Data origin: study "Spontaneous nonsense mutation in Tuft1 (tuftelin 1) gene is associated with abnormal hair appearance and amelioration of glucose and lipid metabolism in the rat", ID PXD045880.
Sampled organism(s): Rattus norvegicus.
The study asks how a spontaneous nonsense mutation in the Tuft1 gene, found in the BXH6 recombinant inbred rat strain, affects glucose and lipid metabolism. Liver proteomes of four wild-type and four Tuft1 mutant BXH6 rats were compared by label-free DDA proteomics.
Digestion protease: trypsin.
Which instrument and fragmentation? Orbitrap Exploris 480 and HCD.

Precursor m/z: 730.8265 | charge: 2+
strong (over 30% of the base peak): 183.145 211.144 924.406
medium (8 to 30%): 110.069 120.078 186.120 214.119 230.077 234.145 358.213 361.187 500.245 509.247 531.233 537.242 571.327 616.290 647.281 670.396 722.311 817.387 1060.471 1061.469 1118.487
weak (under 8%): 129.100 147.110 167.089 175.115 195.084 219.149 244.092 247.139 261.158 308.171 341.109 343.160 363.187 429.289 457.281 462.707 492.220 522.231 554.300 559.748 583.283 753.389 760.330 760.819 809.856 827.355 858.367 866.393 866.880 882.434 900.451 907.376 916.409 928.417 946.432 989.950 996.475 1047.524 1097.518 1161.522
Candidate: NDLGHPFC[Methylthio]ENLR
Certainty: fairly confident
Modifications: methylthio (MMTS) blocking on C8
Calculated mass: 1459.6337 Da
Mass error: +3.3 ppm
Explained intensity: 36%
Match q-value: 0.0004
Taxon: Rattus norvegicus
Observed mass: 1459.638 Da
Annotated peaks: 230.08 -> b2, 308.17 -> internal-LGH, 343.16 -> b3, 462.71 -> y7^2+, 509.25 -> a5, 522.23 -> y8-H2O^2+, 531.23 -> y8^2+, 537.24 -> b5, 559.75 -> y9^2+, 616.29 -> y10^2+, 722.31 -> precursor-NH3^2+, 827.36 -> y6, 907.38 -> y7-NH3, 924.41 -> y7, 1061.47 -> y8, 1118.49 -> y9